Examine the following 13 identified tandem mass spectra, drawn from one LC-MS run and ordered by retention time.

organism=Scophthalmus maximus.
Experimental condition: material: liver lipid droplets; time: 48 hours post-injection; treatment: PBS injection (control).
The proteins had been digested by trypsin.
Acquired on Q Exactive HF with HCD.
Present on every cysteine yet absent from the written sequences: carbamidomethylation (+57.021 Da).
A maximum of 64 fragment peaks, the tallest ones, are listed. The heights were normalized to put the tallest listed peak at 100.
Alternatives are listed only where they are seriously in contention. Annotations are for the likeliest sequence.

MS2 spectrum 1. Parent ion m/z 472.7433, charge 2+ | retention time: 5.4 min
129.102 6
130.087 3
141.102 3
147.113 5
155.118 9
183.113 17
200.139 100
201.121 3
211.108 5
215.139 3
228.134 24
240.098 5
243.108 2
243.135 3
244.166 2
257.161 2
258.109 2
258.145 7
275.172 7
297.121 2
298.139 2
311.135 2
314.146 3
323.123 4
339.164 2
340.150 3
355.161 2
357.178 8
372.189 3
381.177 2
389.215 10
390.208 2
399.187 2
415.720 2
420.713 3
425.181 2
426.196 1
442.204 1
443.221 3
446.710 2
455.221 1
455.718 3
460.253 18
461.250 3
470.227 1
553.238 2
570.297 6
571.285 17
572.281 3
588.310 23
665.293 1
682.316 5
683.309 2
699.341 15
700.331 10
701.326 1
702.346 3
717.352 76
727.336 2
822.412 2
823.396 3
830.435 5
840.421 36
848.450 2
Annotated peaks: 147.11 y1, 275.17 y2, 389.22 y3, 460.25 y4, 588.31 y5, 717.35 y6, 830.44 y7, 415.72 y7²⁺, 228.13 b2, 357.18 b3, 129.10 y1-H2O, 130.09 y1-NH3, 257.16 y2-H2O, 258.15 y2-NH3, 372.19 y3-NH3, 443.22 y4-NH3, 571.29 y5-NH3, 699.34 y6-H2O, 700.33 y6-NH3, 211.11 b2-NH3, 339.16 b3-H2O, 340.15 b3-NH3, 200.14 a2, 215.14 int(LE-CO), 240.10 int(EQ-H2O), 243.11 int(NQ), 243.14 int(LE), 258.11 int(EQ), 314.15 int(QAN), 442.20 int(QANQ)
Best candidate: NLEQANQK, 99%

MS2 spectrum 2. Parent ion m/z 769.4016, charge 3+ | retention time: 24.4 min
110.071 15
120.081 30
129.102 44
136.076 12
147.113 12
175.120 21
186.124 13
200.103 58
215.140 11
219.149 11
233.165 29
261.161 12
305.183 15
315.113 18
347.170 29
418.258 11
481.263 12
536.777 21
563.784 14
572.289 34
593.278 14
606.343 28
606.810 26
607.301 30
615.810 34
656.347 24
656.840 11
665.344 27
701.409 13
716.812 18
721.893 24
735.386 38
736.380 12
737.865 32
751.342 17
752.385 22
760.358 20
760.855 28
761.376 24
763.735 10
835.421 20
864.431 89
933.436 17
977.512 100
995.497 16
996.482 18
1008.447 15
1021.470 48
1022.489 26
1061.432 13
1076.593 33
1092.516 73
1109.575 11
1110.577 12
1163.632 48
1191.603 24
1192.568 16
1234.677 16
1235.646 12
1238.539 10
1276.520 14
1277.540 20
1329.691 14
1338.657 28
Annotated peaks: 147.11 y1, 305.18 y3, 418.26 y4, 606.34 y6, 735.39 y7, 864.43 y8, 977.51 y9, 1076.59 y10, 1163.63 y11, 1234.68 y12, 129.10 b2²⁺, 701.41 b6, 536.78 b9²⁺, 572.29 b10²⁺, 615.81 b11²⁺, 1329.69 b12, 665.34 b12²⁺, 721.89 b13²⁺, 563.78 b10-NH3²⁺, 606.81 b11-H2O²⁺, 607.30 b11-NH3²⁺, 656.35 b12-H2O²⁺, 656.84 b12-NH3²⁺, 763.74 p-NH3³⁺, 200.10 int(QA), 215.14 int(TL), 120.08 imm. F
Best candidate: KKPFAEENQASVIEESTLSAK, 99%

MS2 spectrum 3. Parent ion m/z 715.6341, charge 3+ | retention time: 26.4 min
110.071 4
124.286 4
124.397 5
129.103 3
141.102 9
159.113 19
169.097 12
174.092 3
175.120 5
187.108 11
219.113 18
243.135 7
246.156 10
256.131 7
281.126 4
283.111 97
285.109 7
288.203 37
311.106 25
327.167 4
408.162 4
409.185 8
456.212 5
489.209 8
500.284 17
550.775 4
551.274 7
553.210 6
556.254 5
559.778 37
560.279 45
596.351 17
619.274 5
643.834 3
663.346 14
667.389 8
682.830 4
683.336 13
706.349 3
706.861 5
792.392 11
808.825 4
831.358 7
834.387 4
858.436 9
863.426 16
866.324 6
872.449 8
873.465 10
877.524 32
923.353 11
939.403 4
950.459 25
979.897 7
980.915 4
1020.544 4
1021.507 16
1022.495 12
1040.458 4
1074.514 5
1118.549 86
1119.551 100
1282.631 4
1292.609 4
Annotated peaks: 175.12 y1, 246.16 y2, 939.40 y7, 1040.46 y8, 808.83 y13²⁺, 866.32 y14²⁺, 923.35 y15²⁺, 979.90 y16²⁺, 187.11 b2, 169.10 b2-H2O, 159.11 a2, 110.07 imm. H
Best candidate: SVLNDSDENMTHYYDDAR, 90%
Probably co-isolated: M(+15.99)YPASAEYPDLR [z=2] - 288.20 y2, 311.11 b2, 408.16 b3, 500.28 y4, 663.35 y5, 792.39 y6, 863.43 y7, 950.46 y8, 1118.55 y10

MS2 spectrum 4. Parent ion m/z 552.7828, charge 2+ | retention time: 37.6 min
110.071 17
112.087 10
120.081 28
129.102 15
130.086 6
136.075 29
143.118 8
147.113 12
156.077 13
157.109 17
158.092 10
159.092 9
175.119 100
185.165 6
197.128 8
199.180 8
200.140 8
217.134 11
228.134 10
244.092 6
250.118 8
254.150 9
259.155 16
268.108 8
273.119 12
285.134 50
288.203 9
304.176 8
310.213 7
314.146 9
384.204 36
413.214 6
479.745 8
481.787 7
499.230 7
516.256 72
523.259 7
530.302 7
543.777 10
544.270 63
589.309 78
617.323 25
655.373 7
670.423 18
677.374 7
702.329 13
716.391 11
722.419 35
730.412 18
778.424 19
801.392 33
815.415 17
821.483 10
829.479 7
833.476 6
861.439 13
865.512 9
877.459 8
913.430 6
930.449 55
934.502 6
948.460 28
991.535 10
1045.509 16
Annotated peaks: 175.12 y1, 589.31 y4, 801.39 y6, 948.46 y7, 304.18 b2, 516.26 b4, 702.33 b5, 815.42 b6, 930.45 b7, 157.11 y1-H2O, 158.09 y1-NH3, 273.12 y2-NH3, 384.20 b3-NH3, 499.23 b4-NH3, 250.12 b4-NH3²⁺, 913.43 b7-NH3, 543.78 p-H2O²⁺, 544.27 p-NH3²⁺, 112.09 imm. R-NH3, 120.08 imm. F, 159.09 imm. W
Best candidate: RFPDWLDR, 99%

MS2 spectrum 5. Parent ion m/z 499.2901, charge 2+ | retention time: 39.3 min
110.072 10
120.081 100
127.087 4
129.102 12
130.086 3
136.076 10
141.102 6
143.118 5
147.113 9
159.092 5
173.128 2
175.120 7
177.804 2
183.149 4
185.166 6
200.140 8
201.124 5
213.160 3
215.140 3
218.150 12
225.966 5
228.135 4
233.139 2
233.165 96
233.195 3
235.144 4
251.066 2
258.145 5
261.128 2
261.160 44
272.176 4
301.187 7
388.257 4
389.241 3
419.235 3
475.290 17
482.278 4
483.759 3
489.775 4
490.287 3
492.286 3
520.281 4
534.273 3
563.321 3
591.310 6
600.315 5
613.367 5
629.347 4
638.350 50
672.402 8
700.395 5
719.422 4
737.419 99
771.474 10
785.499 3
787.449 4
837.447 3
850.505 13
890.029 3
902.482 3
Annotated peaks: 147.11 y1, 218.15 y2, 388.26 y4, 475.29 y5, 638.35 y6, 737.42 y7, 850.51 y8, 261.16 b2, 129.10 y1-H2O, 130.09 y1-NH3, 200.14 y2-H2O, 201.12 y2-NH3, 233.17 a2, 490.29 p-H2O²⁺, 185.17 int(LV-CO), 213.16 int(LV), 258.15 int(SGL), 120.08 imm. F, 136.08 imm. Y
Best candidate: FLVYSGLAK, 99%

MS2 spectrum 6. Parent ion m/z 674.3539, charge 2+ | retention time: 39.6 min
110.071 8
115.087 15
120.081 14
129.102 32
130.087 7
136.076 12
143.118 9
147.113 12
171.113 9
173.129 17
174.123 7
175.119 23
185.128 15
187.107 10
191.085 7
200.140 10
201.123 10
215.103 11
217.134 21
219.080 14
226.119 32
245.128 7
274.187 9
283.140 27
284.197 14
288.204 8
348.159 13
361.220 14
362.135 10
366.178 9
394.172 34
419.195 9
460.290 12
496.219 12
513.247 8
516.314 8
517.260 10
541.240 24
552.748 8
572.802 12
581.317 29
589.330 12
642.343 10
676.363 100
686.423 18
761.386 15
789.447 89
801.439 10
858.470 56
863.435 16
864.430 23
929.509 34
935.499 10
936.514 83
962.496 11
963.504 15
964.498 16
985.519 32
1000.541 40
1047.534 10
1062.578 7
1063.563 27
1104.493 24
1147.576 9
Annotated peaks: 175.12 y1, 274.19 y2, 361.22 y3, 460.29 y4, 589.33 y5, 676.36 y6, 789.45 y7, 936.51 y8, 581.32 y10²⁺, 572.80 y10-NH3²⁺, 394.17 b4-H2O, 541.24 b5-H2O, 283.14 int(GPQ), 120.08 imm. F
Best candidate: EGPQFISEVSVR, 90%
Protein: ER membrane protein complex subunit 6 (emc6, A0A2U9B8Y6)
Organism: Scophthalmus maximus

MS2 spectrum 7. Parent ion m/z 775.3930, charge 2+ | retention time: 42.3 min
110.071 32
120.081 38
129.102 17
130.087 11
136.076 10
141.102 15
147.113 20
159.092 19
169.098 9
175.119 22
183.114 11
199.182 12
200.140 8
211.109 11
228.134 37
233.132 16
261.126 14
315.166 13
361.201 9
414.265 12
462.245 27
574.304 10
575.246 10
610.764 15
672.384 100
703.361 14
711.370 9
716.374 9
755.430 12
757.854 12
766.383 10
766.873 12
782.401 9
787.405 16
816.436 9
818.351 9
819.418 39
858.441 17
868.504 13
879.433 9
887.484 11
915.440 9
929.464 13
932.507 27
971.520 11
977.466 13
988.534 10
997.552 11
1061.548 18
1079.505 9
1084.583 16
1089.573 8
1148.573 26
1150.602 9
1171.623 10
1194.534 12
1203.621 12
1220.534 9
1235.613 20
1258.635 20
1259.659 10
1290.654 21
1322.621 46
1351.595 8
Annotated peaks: 175.12 y1, 361.20 y2, 462.25 y3, 672.38 y5, 819.42 y6, 932.51 y7, 1061.55 y8, 1148.57 y9, 1235.61 y10, 1322.62 y11, 228.13 b2, 315.17 b3, 868.50 y7-CH4SO, 997.55 y8-CH4SO, 1084.58 y9-CH4SO, 1258.64 y11-CH4SO, 211.11 b2-NH3, 200.14 a2, 766.38 p-H2O²⁺, 766.87 p-NH3²⁺, 233.13 int(LM(+15.99)-CO), 261.13 int(LM(+15.99)), 159.09 imm. W
Best candidate: LNSSSELM(+15.99)PITWR, 90%

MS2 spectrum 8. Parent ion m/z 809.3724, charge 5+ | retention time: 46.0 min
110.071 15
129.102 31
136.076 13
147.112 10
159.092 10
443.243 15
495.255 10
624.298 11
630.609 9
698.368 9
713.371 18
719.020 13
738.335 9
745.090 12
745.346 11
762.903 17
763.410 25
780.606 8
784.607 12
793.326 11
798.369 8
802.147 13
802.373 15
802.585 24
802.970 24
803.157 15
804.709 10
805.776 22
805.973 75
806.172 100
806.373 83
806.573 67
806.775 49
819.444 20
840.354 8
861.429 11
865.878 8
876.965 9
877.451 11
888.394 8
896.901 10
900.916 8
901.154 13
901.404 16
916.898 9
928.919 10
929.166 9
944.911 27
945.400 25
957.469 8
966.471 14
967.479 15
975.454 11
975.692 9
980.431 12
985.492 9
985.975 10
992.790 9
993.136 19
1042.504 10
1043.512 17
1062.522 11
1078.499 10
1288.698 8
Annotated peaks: 147.11 y1, 495.26 y4, 624.30 y5, 966.47 y8, 865.88 y15²⁺, 944.91 y17²⁺, 980.43 y18²⁺, 840.35 y23³⁺, 443.24 b4, 698.37 b7, 861.43 b8, 713.37 b13²⁺, 762.90 b14²⁺, 819.44 b15²⁺, 876.97 b16²⁺, 985.49 b18²⁺, 1042.50 b19²⁺, 719.02 b20³⁺, 992.79 b28³⁺, 1078.50 b31³⁺, 129.10 y1-H2O, 957.47 b9-NH3, 1043.51 b10-H2O, 805.78 p-H2O⁵⁺, 805.97 p-NH3⁵⁺, 110.07 imm. H, 136.08 imm. Y, 159.09 imm. W, 763.41 b14²⁺+i, 806.17 p-NH3⁵⁺+i, 806.37 p-NH3⁵⁺+2i, 806.57 p-NH3⁵⁺+3i, 967.48 y8+i
Best candidate: KGAWPSAYLSVQHVIDCGNAGTCHGGDHTGVWEYANK, 90%
Protein: Cathepsin Z (ctsz, A0A8D3C879)
Organism: Scophthalmus maximus

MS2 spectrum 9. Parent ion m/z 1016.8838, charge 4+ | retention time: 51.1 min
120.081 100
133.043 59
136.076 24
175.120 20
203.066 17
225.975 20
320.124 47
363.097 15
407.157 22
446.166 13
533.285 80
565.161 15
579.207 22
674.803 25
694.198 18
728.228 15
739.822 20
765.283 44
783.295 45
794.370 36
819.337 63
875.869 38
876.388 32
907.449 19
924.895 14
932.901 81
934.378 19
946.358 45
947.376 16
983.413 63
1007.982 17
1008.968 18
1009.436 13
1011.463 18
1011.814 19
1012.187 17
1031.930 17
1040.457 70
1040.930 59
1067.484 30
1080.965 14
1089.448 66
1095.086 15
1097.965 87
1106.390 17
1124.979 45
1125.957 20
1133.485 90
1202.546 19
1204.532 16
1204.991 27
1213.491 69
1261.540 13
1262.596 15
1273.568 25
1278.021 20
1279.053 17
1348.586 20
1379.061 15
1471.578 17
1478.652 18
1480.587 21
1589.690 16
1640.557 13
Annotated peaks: 175.12 y1, 533.29 y5, 794.37 y7, 907.45 y8, 1067.48 y9, 1204.53 y10, 1261.54 y11, 1348.59 y12, 674.80 y12²⁺, 819.34 y14²⁺, 875.87 y15²⁺, 932.90 y16²⁺, 983.41 y17²⁺, 1040.46 y18²⁺, 1097.97 y19²⁺, 1133.49 y20²⁺, 1213.49 y21²⁺, 1278.02 y22²⁺, 1379.06 y24²⁺, 320.12 b3, 407.16 b4, 579.21 b6, 783.30 b8, 946.36 b9, 1106.39 b10, 1031.93 y18-NH3²⁺, 1089.45 y19-NH3²⁺, 1124.98 y20-NH3²⁺, 1204.99 y21-NH3²⁺, 1471.58 y26-NH3²⁺, 446.17 b5-H2O, 765.28 b8-H2O, 203.07 int(SD), 363.10 int(CSD), 120.08 imm. F, 133.04 imm. C(cam), 136.08 imm. Y
Best candidate: DGFSGDGFYCSDSDECADNTNLCESGHCLNM(+15.99)PGGFR, 99%
Protein: Fibrillin-1 (SMAX5B_012734, A0A2U9BBN6)
Organism: Scophthalmus maximus

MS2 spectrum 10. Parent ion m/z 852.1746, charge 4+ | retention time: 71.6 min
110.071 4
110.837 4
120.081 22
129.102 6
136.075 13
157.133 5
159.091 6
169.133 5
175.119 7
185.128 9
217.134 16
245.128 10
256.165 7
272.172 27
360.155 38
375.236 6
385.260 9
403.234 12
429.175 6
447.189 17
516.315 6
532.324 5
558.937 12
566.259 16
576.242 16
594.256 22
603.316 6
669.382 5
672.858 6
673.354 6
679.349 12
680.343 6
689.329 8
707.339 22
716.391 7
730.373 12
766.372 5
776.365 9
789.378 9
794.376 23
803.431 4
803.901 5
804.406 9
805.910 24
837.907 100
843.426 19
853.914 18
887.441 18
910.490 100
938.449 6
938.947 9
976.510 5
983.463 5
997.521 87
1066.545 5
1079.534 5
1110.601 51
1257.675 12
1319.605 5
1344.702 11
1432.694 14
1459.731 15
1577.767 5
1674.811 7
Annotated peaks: 175.12 y1, 1577.77 y13, 789.38 y13²⁺, 1674.81 y14, 837.91 y14²⁺, 558.94 y14³⁺, 887.44 y15²⁺, 185.13 b2, 256.17 b3, 403.23 b4, 516.32 b5, 716.39 b7, 803.43 b8, 805.91 y14-CH4SO²⁺, 157.13 a2, 375.24 a4, 110.07 imm. H, 120.08 imm. F, 136.08 imm. Y
Best candidate: IAAFIAESLQSCGGQVVPPM(+15.99)GYFQQVAEHVR, 90%

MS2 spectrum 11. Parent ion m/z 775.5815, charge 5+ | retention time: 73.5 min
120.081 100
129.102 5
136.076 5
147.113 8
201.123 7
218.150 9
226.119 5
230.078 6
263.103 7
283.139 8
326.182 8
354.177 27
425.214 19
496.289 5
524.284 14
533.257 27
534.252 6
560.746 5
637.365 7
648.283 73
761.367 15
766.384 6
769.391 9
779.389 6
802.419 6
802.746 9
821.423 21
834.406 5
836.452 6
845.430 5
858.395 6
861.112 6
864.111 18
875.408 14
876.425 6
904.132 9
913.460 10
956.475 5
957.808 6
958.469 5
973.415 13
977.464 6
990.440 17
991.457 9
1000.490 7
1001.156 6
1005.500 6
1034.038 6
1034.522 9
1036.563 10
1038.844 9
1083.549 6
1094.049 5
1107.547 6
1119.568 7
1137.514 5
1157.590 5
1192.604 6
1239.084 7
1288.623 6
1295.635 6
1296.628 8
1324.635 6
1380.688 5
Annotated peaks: 147.11 y1, 218.15 y2, 533.26 y5, 648.28 y6, 761.37 y7, 875.41 y8, 990.44 y9, 1137.51 y10, 226.12 b3, 283.14 b4, 354.18 b5, 425.21 b6, 524.28 b7, 637.37 b8, 864.11 b27³⁺, 1000.49 b30³⁺, 129.10 y1-H2O, 201.12 y2-NH3, 858.40 y8-NH3, 973.42 y9-NH3, 560.75 y10-NH3²⁺, 1005.50 y18-H2O²⁺, 821.42 b10-H2O, 326.18 a5, 496.29 a7, 230.08 int(DN), 263.10 int(FD), 120.08 imm. F
Best candidate: AGPGAAVLDSAESAAQHIEAHHITVVGFFDNLDGEEAK, 90%

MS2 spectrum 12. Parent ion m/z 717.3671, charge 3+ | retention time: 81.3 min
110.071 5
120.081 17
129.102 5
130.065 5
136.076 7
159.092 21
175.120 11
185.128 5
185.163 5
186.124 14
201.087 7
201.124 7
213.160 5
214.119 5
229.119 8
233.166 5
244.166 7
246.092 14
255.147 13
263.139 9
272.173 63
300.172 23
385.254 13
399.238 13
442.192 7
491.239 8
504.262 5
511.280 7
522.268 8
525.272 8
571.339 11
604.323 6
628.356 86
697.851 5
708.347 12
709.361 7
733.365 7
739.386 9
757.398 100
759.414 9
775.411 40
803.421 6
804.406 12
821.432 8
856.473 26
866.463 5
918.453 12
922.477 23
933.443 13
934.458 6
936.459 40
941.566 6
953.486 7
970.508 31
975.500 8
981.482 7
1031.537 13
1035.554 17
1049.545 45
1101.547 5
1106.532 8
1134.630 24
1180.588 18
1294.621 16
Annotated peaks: 175.12 y1, 272.17 y2, 385.25 y3, 571.34 y4, 628.36 y5, 757.40 y6, 856.47 y7, 970.51 y8, 1101.55 y9, 975.50 y16²⁺, 201.09 b2, 522.27 b5, 708.35 b6, 821.43 b7, 936.46 b8, 1049.55 b9, 525.27 b9²⁺, 1180.59 b10, 1294.62 b11, 255.15 y2-NH3, 739.39 y6-H2O, 953.49 y8-NH3, 504.26 b5-H2O, 803.42 b7-H2O, 918.45 b8-H2O, 1031.54 b9-H2O, 185.13 int(AI), 186.12 int(NV-CO), 201.12 int(ID-CO), 214.12 int(NV), 229.12 int(ID), 246.09 int(MN), 110.07 imm. H, 159.09 imm. W
Best candidate: EAIAHWIDLMNVEGWIPR, 99%
Probably co-isolated: WIVLFPEGGFLR [z=2] - 300.17 b2, 399.24 b3, 775.41 y7, 922.48 y8, 1134.63 y10

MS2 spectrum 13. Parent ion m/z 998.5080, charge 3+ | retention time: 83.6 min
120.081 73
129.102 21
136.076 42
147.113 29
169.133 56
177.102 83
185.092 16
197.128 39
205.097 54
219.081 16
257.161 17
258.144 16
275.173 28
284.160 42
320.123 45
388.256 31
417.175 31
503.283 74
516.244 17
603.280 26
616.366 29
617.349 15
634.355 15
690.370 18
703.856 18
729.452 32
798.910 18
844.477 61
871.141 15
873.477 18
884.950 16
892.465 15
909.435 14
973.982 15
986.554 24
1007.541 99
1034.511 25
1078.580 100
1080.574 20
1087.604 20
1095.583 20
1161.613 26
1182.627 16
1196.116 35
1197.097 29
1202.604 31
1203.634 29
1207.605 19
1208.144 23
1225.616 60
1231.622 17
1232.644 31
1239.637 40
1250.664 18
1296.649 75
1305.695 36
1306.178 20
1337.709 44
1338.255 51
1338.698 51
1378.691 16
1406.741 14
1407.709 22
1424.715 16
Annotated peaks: 147.11 y1, 275.17 y2, 388.26 y3, 503.28 y4, 616.37 y5, 729.45 y6, 844.48 y7, 1007.54 y8, 1078.58 y9, 1225.62 y10, 1296.65 y11, 1424.72 y12, 1034.51 y17²⁺, 1196.12 y20²⁺, 1239.64 y21²⁺, 1337.71 y23²⁺, 205.10 b2, 320.12 b3, 417.18 b4, 516.24 b5, 603.28 b6, 1305.70 b12, 1406.74 b13, 884.95 b16²⁺, 129.10 y1-H2O, 257.16 y2-H2O, 258.14 y2-NH3, 1161.61 y10-CH4SO, 1207.61 y10-H2O, 892.47 y15-H2O²⁺, 177.10 a2, 169.13 int(PV-CO), 185.09 int(SP), 197.13 int(PV), 219.08 int(AM(+15.99)), 284.16 int(PVS), 120.08 imm. F, 136.08 imm. Y
Best candidate: GFDPVSPILHELTYQAM(+15.99)AYDLIDIQK, 99%